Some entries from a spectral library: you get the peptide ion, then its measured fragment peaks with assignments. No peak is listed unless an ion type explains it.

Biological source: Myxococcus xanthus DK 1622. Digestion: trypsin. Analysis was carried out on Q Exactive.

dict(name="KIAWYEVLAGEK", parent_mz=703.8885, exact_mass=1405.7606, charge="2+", peakList=[(101.108, 8, "a1"), (102.056, 11, "immonium E"), (129.102, 100, "y1-H2O"), (130.087, 5, "y1-NH3"), (136.076, 8, "immonium Y"), (147.113, 9, "y1"), (159.092, 4, "immonium W"), (214.192, 6, "a2"), (224.176, 6, "b2-H2O"), (225.159, 4, "b2-NH3"), (242.186, 8, "b2"), (265.118, 16, "YE-CO internal"), (275.102, 11, "YE-H2O internal"), (285.228, 4, "a3"), (293.113, 11, "YE internal"), (313.223, 6, "b3"), (333.177, 10, "y3"), (404.214, 13, "y4"), (517.299, 11, "y5"), (550.228, 4, "AWYE internal"), (745.409, 10, "y7"), (908.471, 19, "y8"), (1094.553, 15, "y9"), (1165.588, 38, "y10"), (1278.674, 10, "y11")])
ID confidence: 99%

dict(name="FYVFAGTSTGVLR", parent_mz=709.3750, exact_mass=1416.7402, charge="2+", peakList=[(120.081, 51, "immonium F"), (136.076, 42, "immonium Y"), (175.119, 13, "y1"), (219.113, 4, "FA internal"), (219.150, 12, "VF-CO internal"), (247.144, 9, "VF internal"), (263.138, 4, "YV internal"), (283.144, 100, "a2"), (311.139, 97, "b2"), (318.182, 3, "VFA internal"), (410.207, 18, "b3"), (444.290, 3, "y4"), (632.377, 10, "y6"), (733.419, 12, "y7"), (772.427, 3, "y8-H2O"), (790.440, 61, "y8"), (861.477, 54, "y9"), (1008.545, 76, "y10"), (1107.611, 31, "y11")])
ID confidence: 99%